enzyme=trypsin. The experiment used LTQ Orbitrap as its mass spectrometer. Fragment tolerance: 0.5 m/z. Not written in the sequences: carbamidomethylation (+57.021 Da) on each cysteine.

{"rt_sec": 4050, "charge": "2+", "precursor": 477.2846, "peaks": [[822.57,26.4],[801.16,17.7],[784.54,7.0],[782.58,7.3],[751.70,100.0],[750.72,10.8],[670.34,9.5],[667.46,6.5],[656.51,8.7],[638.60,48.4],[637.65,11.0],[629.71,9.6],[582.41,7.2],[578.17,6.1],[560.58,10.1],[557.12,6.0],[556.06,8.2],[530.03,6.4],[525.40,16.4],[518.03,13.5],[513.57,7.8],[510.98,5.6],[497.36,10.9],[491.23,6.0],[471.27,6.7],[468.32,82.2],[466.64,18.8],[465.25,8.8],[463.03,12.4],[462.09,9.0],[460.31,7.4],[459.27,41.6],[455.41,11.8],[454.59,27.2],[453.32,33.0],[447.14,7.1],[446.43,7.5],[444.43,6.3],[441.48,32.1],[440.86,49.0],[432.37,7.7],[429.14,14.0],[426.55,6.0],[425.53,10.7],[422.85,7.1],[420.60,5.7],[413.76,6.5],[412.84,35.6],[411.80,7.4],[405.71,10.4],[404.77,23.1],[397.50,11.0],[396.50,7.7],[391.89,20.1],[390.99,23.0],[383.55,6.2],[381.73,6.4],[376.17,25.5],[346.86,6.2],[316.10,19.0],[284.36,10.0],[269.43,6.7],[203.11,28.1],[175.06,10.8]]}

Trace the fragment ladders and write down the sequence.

From precursor m/z 477.2846 and charge 2+, the neutral mass comes to 952.555 Da.

Reading the y ions from the C-terminus, with water plus a proton (19.018) as the start:
y2 284.36: +265.34 = maybe H + K/Q; order not shown
y3 397.50: +113.14 = L/I
y4 525.40: +127.90 = K/Q
y5 638.60: +113.20 = L/I
y6 751.70: +113.10 = L/I
y7 822.57: +70.87 = A
From the last y ion to the intact peptide (MH+): 130.99 = M

b ions, from the N-terminus, starting at a proton (1.007):
b2 203.11: +202.10 = maybe A + M, or D + S, or T + T; order not shown
b3 316.10: +112.99 = L/I
b4 429.14: +113.04 = L/I
b6 670.34: +241.20 = maybe K/Q + L/I; order not shown
From the last b ion to the whole peptide (MH+ - H2O): 265.21 = maybe H + K/Q; order not shown

From these steps alone: MALL(K/Q)L<gap 265.34>. Mass does not tell L from I, so L stands for either.

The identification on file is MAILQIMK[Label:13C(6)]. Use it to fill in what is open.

Gap 265.34 -> MK[Label:13C(6)] (265.156)
Total: 952.555 Da calculated, 952.555 Da from the precursor.

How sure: 99%
Peak annotations:
284.36  y(2)
397.50  y(3)
525.40  y(4)
638.60  y(5)
751.70  y(6)
822.57  y(7)
411.80  y(7)^2
203.11  b(2)
316.10  b(3)
429.14  b(4)
670.34  b(6)
784.54  b(7)-NH3
175.06  a(2)
468.32  precursor-H2O^2